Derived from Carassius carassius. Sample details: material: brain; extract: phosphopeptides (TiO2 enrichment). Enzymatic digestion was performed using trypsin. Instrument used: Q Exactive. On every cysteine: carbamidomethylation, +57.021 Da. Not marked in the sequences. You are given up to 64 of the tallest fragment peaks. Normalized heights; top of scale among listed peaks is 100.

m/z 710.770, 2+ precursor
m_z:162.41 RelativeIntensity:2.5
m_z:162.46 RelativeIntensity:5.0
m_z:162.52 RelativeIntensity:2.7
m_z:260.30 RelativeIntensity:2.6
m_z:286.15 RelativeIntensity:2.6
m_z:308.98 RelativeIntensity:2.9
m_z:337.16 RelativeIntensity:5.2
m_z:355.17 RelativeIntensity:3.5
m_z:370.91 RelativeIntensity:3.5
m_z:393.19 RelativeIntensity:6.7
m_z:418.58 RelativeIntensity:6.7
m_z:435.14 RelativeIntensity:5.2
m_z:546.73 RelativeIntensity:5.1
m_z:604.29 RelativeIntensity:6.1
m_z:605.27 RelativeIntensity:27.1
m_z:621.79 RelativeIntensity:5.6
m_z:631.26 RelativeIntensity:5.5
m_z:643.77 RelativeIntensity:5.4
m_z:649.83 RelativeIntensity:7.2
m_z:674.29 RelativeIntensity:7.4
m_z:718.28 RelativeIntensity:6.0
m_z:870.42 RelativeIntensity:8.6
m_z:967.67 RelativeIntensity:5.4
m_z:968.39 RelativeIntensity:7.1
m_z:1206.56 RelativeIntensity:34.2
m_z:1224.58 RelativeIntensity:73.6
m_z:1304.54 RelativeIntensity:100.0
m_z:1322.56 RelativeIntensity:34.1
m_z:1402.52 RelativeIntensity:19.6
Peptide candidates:
1. ERS[Phospho]PVS[Phospho]PDMSR: near certain
Calculated monoisotopic mass: 1419.5255 Da
Intensity explained: 20%
Bonds covered: 4 of 10
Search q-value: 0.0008
Order not fixed by the main ion series: E1-R2, P4-S6, P7-D8, M9-R11
Ions assigned: 286.15 b2, 355.17 b3-H3PO4, 393.19 y3, 435.14 b3-H2O, 605.27 y5, 631.26 b5-H2O, 674.29 y6-H3PO4, 718.28 b6-H3PO4, 870.42 y8-H3PO4, 968.39 y8